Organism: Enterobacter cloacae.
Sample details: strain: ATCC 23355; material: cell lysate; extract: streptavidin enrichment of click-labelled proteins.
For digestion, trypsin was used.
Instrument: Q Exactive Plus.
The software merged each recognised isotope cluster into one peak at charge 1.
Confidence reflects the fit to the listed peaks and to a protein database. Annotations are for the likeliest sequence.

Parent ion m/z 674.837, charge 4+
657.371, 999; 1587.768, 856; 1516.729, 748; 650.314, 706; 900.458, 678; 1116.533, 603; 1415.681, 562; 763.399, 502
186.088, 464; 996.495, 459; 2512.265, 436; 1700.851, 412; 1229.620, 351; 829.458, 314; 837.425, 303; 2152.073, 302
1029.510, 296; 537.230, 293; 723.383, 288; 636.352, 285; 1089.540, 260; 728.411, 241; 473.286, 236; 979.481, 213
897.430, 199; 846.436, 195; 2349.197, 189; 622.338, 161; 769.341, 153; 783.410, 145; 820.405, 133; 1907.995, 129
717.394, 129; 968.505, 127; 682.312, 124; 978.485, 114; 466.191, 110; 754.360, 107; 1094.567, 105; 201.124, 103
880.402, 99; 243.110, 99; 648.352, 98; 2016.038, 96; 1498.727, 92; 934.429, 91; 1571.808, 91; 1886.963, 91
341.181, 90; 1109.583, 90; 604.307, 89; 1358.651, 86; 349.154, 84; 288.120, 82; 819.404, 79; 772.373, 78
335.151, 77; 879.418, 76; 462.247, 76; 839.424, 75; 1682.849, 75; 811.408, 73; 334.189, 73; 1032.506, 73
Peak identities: {"186.088": "b_2", "201.124": "int. LS", "288.120": "int. TGE", "334.189": "int. PVH", "335.151": "y_2", "349.154": "b_3", "462.247": "int. PVHQ", "466.191": "y_3", "537.230": "y_4", "648.352": "int. PVHQSV", "650.314": "y_5", "763.399": "y_6", "783.410": "y_21+++", "879.418": "b_8-H2O", "880.402": "b_8-NH3", "897.430": "b_8", "900.458": "y_7", "968.505": "a_9", "978.485": "b_9-H2O", "996.495": "b_9", "1029.510": "y_8", "1109.583": "b_10", "1116.533": "y_9", "1229.620": "y_10", "1358.651": "y_11", "1415.681": "y_12", "1498.727": "y_13-H2O", "1516.729": "y_13", "1587.768": "y_14", "1682.849": "y_15-H2O", "1700.851": "y_15", "1886.963": "y_17", "2152.073": "y_19"}
Rank 1: ANYPVHQSVIATGELSEHILAMC(+57.02)R [secure]
Formula: C116H186N34O36S2
Calculated mass: 2695.3210 Da
Bonds covered: 19 of 23
Protein match: Universal stress protein (uspC, A0A7H8UIZ3)
Measured neutral mass: 2695.319 Da